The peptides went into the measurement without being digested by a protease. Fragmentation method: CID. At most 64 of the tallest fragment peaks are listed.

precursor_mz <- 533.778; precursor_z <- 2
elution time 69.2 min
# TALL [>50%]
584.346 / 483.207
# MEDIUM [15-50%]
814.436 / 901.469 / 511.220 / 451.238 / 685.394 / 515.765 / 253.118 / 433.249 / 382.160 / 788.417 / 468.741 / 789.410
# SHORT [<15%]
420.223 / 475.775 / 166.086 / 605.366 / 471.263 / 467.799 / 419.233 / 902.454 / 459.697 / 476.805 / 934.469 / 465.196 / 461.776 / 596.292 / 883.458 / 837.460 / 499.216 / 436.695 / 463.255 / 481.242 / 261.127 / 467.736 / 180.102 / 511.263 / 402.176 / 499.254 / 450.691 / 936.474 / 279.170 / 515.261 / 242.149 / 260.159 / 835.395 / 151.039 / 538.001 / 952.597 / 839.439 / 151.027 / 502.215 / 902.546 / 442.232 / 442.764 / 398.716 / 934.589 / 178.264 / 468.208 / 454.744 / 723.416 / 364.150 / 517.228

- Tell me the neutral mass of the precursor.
  1065.541 Da, i.e. (m/z − 1.00728) × 2.

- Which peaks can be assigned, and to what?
  166.086: y1+, 253.118: y2+, 382.160: y3+, 483.207: y4+, 596.292: y5+, 261.127: b2+, 471.263: b4+, 584.346: b5+, 685.394: b6+, 814.436: b7+, 901.469: b8+, 364.150: y3-H2O+, 465.196: y4-H2O+, 788.417: y7-H2O+, 883.458: b8-H2O+

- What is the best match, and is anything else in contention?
  IM[Oxidation]PIITESF
P(correct): 99%

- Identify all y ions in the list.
  y1, y2, y3, y4 and y5.

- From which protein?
  Transcriptional regulator Kaiso (ZBTB33, Q86T24), residues 163 to 171.

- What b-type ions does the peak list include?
  b2, b4, b5, b6, b7 and b8.

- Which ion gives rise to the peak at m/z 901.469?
  For m/z 901.469, the assignment is b8+: the first 8 residues (IMPIITES), charge 1+.